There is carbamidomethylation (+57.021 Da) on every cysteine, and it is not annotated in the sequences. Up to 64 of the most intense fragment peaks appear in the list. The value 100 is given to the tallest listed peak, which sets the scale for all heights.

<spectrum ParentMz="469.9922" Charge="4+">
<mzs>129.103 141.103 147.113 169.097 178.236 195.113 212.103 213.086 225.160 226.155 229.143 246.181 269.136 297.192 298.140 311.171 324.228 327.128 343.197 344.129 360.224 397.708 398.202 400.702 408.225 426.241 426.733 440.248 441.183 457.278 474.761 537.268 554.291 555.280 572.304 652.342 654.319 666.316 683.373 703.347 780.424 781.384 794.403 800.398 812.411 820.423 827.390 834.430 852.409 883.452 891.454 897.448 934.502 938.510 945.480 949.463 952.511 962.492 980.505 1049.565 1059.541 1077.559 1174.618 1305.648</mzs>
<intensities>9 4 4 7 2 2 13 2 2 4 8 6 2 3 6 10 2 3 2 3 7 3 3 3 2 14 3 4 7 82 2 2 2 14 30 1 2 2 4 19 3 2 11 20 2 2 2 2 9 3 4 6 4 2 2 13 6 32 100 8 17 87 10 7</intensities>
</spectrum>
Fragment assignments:
147.113	y1
246.181	y2
360.224	y3
457.278	y4
229.143	y4²⁺
572.304	y5
703.347	y6
800.398	y7
400.702	y7²⁺
897.448	y8
226.155	b2
297.192	b3
555.280	b5
683.373	b6
780.424	b7
980.505	b9
1077.559	b10
1174.618	b11
1305.648	b12
129.103	y1-H2O
343.197	y3-NH3
440.248	y4-NH3
554.291	y5-H2O
408.225	b4-H2O
537.268	b5-H2O
269.136	b5-H2O²⁺
834.430	b8-NH3
962.492	b9-H2O
1059.541	b10-H2O
952.511	a9
1049.565	a10
141.103	PA-CO internal
169.097	PA internal
195.113	PP internal
212.103	PN internal
213.086	DP internal
298.140	PAE internal
311.171	PNV internal
327.128	DPN internal
344.129	PMD internal
441.183	PPMD internal
Assignment: KPAEEKPAEPPMDPNVK
Posterior probability: 0.99
Modified residues: none
Formula: C82H133N21O27S
Calculated monoisotopic mass: 1875.9400 Da
Bonds covered: 13 of 16
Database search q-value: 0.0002
Source protein: Nucleosome assembly protein 1-like 1 isoform X1 (LOC113499831, A0A7E5W7I0)
Residues: 151-167
Order not shown by the fragments: K1-P2, A8-E9

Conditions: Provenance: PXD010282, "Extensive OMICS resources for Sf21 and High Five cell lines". The study's record names Spodoptera frugiperda and Trichoplusia ni. Sample details: strain: High Five; material: cells; extract: tryptic peptides, high pH reversed-phase prefractionated; method: MaxQuant Andromeda peak list, HCD FTMS. The sample was digested using trypsin. Where isotope peaks gave a fragment's charge, it was converted to its singly charged m/z.